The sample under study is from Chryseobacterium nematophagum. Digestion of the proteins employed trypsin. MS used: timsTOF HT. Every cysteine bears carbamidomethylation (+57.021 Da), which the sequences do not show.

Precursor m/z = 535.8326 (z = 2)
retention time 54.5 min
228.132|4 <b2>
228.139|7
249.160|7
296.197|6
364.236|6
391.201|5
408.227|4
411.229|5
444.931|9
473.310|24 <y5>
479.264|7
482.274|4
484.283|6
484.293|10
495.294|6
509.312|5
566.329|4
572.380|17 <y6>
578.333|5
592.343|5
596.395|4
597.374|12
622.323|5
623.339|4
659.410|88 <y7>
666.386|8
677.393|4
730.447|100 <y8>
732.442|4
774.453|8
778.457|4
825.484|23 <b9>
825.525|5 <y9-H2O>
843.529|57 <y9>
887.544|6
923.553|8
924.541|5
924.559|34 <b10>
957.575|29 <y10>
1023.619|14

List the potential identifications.
LNLASVGLGVK
Match confidence: 99%

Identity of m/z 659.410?
What appears at m/z 659.410 is y7, namely the last 7 residues (SVGLGVK), charge 1+.

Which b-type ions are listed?
b2, b9 and b10.

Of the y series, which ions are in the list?
y5, y6, y7, y8, y9 and y10.